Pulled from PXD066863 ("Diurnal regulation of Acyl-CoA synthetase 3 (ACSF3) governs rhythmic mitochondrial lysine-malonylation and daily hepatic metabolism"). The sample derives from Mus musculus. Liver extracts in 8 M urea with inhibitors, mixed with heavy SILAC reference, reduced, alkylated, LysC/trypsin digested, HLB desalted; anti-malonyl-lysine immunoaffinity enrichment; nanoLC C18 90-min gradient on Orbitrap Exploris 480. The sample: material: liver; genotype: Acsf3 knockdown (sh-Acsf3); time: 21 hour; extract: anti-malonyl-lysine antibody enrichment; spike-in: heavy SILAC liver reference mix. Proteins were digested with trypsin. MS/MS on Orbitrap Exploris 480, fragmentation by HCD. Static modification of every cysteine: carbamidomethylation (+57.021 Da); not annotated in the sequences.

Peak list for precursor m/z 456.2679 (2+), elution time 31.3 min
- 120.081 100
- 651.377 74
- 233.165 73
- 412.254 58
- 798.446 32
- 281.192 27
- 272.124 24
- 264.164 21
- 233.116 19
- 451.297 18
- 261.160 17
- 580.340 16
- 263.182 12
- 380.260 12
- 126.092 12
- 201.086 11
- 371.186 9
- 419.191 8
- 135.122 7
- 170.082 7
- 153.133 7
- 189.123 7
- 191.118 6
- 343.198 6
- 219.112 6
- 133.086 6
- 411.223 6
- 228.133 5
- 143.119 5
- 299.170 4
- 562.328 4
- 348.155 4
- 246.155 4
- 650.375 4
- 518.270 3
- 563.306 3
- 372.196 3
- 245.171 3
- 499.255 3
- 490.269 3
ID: LFAEAVQK[+6.0201] (prob. 0.99)
Mods: a heavy SILAC label on K8 | Elemental formula: C36[13C]6H68N10O12 | Monoisotopic mass: 910.5219 Da | Matched intensity: 75% | Bond coverage: 7 of 7 | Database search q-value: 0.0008 | Source protein: Carbamoyl-phosphate synthase [ammonia], mitochondrial (Cps1, Q8C196) | Location: 1472-1479 | Species: Mus musculus | Measured neutral mass: 910.521 Da | Order not shown by the fragments: none
Identified fragments:
- 120.081 100 [Imm-F]
- 651.377 74 [y6]
- 233.165 73 [a2]
- 412.254 58 [unassigned]
- 798.446 32 [y7]
- 281.192 27 [y2]
- 272.124 24 [internal-AEA]
- 264.164 21 [y2-NH3]
- 233.116 19 [unassigned]
- 451.297 18 [y4]
- 261.160 17 [b2]
- 580.340 16 [y5]
- 263.182 12 [y2-H2O]
- 380.260 12 [y3]
- 126.092 12 [unassigned]
- 201.086 11 [internal-AE]
- 371.186 9 [unassigned]
- 419.191 8 [internal-FAEA]
- 135.122 7 [y1-H2O]
- 170.082 7 [unassigned]
- 153.133 7 [y1]
- 189.123 7 [unassigned]
- 191.118 6 [internal-FA-CO]
- 343.198 6 [unassigned]
- 219.112 6 [internal-FA]
- 133.086 6 [unassigned]
- 411.223 6 [unassigned]
- 228.133 5 [internal-VQ]
- 143.119 5 [unassigned]
- 299.170 4 [internal-AVQ]
- 562.328 4 [y5-H2O]
- 348.155 4 [internal-FAE]
- 246.155 4 [unassigned]
- 650.375 4 [unassigned]
- 518.270 3 [unassigned]
- 563.306 3 [unassigned]
- 372.196 3 [unassigned]
- 245.171 3 [unassigned]
- 499.255 3 [unassigned]
- 490.269 3 [unassigned]